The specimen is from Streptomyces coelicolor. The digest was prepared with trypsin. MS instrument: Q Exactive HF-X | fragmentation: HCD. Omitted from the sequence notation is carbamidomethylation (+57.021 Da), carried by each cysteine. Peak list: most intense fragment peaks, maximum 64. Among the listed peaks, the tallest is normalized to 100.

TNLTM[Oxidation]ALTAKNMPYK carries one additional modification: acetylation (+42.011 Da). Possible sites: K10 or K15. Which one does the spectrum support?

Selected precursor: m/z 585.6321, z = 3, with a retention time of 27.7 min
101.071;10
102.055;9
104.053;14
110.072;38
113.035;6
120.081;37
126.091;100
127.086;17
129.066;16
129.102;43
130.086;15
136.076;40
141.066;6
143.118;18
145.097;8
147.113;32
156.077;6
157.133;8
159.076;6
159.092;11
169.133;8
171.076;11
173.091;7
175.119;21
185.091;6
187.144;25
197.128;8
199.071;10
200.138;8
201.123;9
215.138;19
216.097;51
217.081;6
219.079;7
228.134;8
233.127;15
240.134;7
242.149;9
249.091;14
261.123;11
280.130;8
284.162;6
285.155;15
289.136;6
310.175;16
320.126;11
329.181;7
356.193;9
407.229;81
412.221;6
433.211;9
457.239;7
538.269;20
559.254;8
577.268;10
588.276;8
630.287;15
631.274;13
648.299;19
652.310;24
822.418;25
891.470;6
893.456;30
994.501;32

The evidence from y1 at 147.113, y3 at 407.229 and y5 at 652.310 fits K10 and not K15. K10 bears the modification, and the peptide is TNLTM[Oxidation]ALTAK[Acetyl]NMPYK.

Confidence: very strong
Identified fragments: 147.11 -> y1, 310.18 -> y2, 407.23 -> y3, 538.27 -> y4, 652.31 -> y5, 822.42 -> y6, 893.46 -> y7, 994.50 -> y8, 216.10 -> b2, 329.18 -> b3, 577.27 -> b5, 648.30 -> b6, 129.10 -> y1-H2O, 130.09 -> y1-NH3, 261.12 -> y4-NH3++, 199.07 -> b2-NH3, 412.22 -> b4-H2O, 559.25 -> b5-H2O, 630.29 -> b6-H2O, 631.27 -> b6-NH3, 145.10 -> TA-CO internal, 173.09 -> TA internal, 187.14 -> LT-CO internal, 197.13 -> LT-H2O internal, 200.14 -> NL-CO internal, 215.14 -> LT internal, 219.08 -> M[Oxidation]A internal, 228.13 -> NL internal, 242.15 -> AK[Acetyl] internal, 249.09 -> TM[Oxidation] internal, 285.16 -> K[Acetyl]N internal, 320.13 -> TM[Oxidation]A internal, 356.19 -> AK[Acetyl]N internal, 433.21 -> LTM[Oxidation]A internal, 457.24 -> TAK[Acetyl]N internal, 104.05 -> immonium M, 126.09 -> immonium K(ac)-NH3, 136.08 -> immonium Y, 143.12 -> immonium K(ac)